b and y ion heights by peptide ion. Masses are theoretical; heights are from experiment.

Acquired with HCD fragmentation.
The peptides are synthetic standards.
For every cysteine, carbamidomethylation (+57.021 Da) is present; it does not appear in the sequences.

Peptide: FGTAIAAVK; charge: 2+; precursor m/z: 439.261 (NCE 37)
147.11, 910 <y(1)>
205.10, 781 <b(2)>
246.18, 720 <y(2)>
251.17, 14 <y(5)^2>
286.69, 5 <y(6)^2>
306.14, 167 <b(3)>
317.22, 685 <y(3)>
377.18, 26 <b(4)>
388.26, 999 <y(4)>
490.27, 4 <b(5)>
501.34, 439 <y(5)>
572.38, 291 <y(6)>
673.42, 131 <y(7)>
730.45, 249 <y(8)>

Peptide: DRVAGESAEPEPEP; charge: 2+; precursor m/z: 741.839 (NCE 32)
116.07, 492 <y(1)>
245.11, 52 <y(2)>
272.14, 15 <b(2)>
342.17, 704 <y(3)>
371.20, 12 <b(3)>
393.69, 7 <b(8)^2>
442.24, 33 <b(4)>
458.21, 15 <b(9)^2>
471.21, 20 <y(4)>
499.26, 15 <b(5)>
506.74, 19 <b(10)^2>
568.26, 119 <y(5)>
571.26, 20 <b(11)^2>
619.79, 12 <b(12)^2>
628.30, 99 <b(6)>
684.31, 7 <b(13)^2>
684.33, 7 <y(13)^2>
715.34, 43 <b(7)>
786.37, 118 <b(8)>
915.42, 869 <b(9)>
1012.47, 41 <b(10)>
1141.51, 999 <b(11)>
1238.56, 11 <b(12)>
1367.61, 255 <b(13)>

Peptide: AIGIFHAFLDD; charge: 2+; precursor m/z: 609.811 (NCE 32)
134.04, 467 <y(1)>
185.13, 677 <b(2)>
242.15, 365 <b(3)>
249.07, 827 <y(2)>
362.16, 165 <y(3)>
639.36, 211 <b(6)>
710.40, 291 <b(7)>
717.32, 248 <y(6)>
857.47, 448 <b(8)>
864.39, 142 <y(7)>
970.55, 205 <b(9)>
1034.49, 999 <y(9)>

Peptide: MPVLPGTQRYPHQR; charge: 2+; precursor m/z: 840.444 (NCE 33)
175.12, 761 <y(1)>
229.10, 194 <b(2)>
328.17, 999 <b(3)>
441.25, 350 <b(4)>
537.29, 180 <y(4)>
620.32, 557 <y(10)^2>
620.83, 185 <b(11)^2>
676.86, 180 <y(11)^2>
774.92, 170 <y(13)^2>
980.53, 180 <b(9)>
1239.63, 427 <y(10)>
1240.65, 168 <b(11)>
1505.77, 146 <b(13)>

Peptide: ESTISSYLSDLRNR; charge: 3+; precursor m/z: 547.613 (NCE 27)
175.12, 4 <y(1)>
217.08, 12 <b(2)>
279.68, 33 <y(4)^2>
289.16, 1 <y(2)>
318.13, 10 <b(3)>
337.19, 3 <y(5)^2>
380.71, 10 <y(6)^2>
431.21, 1 <b(4)>
437.25, 29 <y(7)^2>
518.78, 59 <y(8)^2>
558.35, 14 <y(4)>
562.30, 200 <y(9)^2>
605.81, 999 <y(10)^2>
662.35, 146 <y(11)^2>
673.37, 1 <y(5)>
712.88, 130 <y(12)^2>
756.39, 35 <y(13)^2>
760.41, 3 <y(6)>
873.49, 1 <y(7)>

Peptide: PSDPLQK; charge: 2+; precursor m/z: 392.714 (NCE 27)
147.11, 475 <y(1)>
185.09, 257 <b(2)>
275.17, 141 <y(2)>
300.12, 446 <b(3)>
397.17, 70 <b(4)>
485.31, 862 <y(4)>
510.26, 198 <b(5)>
600.34, 300 <y(5)>
638.31, 73 <b(6)>
687.37, 999 <y(6)>

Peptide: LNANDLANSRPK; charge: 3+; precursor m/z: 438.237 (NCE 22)
147.11, 34 <y(1)>
228.13, 213 <b(2)>
244.17, 43 <y(2)>
299.17, 34 <b(3)>
301.17, 23 <y(5)^2>
336.69, 61 <y(6)^2>
393.24, 67 <y(7)^2>
450.75, 58 <y(8)^2>
487.30, 25 <y(4)>
507.77, 166 <y(9)^2>
528.24, 76 <b(5)>
535.27, 44 <b(10)^2>
543.29, 999 <y(10)^2>
600.31, 940 <y(11)^2>
672.38, 65 <y(6)>
900.49, 22 <y(8)>

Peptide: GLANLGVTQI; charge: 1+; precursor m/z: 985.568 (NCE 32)
171.11, 261 <b(2)>
242.15, 636 <b(3)>
356.19, 967 <b(4)>
361.21, 919 <y(3)>
469.28, 999 <b(5)>
526.30, 429 <b(6)>
625.37, 895 <b(7)>
630.38, 318 <y(6)>
726.41, 433 <b(8)>